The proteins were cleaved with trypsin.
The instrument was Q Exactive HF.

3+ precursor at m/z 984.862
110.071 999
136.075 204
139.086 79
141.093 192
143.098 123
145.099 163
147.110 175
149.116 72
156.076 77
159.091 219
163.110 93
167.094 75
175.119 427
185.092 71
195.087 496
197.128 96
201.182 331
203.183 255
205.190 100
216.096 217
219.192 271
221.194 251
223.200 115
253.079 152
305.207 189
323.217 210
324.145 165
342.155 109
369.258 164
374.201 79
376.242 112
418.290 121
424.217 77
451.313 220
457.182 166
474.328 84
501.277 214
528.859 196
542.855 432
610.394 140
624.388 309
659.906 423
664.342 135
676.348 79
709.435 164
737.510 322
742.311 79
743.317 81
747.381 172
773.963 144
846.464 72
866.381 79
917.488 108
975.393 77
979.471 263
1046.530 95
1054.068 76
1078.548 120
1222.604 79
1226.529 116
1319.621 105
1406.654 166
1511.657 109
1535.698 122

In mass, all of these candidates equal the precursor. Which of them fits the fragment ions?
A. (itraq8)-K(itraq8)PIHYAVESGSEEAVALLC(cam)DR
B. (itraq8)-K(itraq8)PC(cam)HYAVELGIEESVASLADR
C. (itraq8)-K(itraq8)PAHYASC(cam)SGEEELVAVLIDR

A; (itraq8)-K(itraq8)PIHYAVESGSEEAVALLC(cam)DR. For the b and y ions, the match counts are 17 for A, 3 for B and 3 for C.

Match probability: 0.99
Marked peaks: imm. H = 110.071 | imm. Y = 136.075 | y1 = 175.119 | b1(2+) = 369.258 | b3(2+) = 474.328 | b4(2+) = 542.855 | b5(2+) = 624.388 | b6(2+) = 659.906 | y5 = 676.348 | b7(2+) = 709.435 | b1 = 737.510 | y6 = 747.381 | b8(2+) = 773.963 | y8 = 917.488 | y9 = 1046.530 | b14(2+) = 1054.068 | y12 = 1319.621 | y13 = 1406.654 | y14 = 1535.698